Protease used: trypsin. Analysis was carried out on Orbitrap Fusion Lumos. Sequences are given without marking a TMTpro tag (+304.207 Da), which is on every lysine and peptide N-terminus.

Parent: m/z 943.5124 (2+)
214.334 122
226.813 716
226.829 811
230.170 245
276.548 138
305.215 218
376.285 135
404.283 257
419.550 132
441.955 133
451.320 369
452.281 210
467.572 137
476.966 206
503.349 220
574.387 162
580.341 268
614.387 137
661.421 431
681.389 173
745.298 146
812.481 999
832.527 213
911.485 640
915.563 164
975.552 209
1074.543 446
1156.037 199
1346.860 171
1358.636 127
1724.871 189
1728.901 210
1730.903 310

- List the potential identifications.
  FQTTEYPTYK
P(correct): 0.99

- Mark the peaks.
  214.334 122 ?
226.813 716 ?
226.829 811 ?
230.170 245 ?
276.548 138 ?
305.215 218 cleaved tag
376.285 135 ?
404.283 257 ?
419.550 132 ?
441.955 133 ?
451.320 369 y1
452.281 210 b1
467.572 137 ?
476.966 206 ?
503.349 220 ?
574.387 162 ?
580.341 268 b2
614.387 137 y2
661.421 431 ?
681.389 173 b3
745.298 146 ?
812.481 999 y4
832.527 213 ?
911.485 640 b5
915.563 164 ?
975.552 209 y5
1074.543 446 b6
1156.037 199 ?
1346.860 171 ?
1358.636 127 ?
1724.871 189 ?
1728.901 210 ?
1730.903 310 ?

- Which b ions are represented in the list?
  b1, b2, b3, b5 and b6.

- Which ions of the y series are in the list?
  y1, y2, y4 and y5.

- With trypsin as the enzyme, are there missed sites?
  Zero.

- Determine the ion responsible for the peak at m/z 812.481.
  m/z 812.481 is assigned as y4, that is, the last 4 residues (PTYK), charge 1+.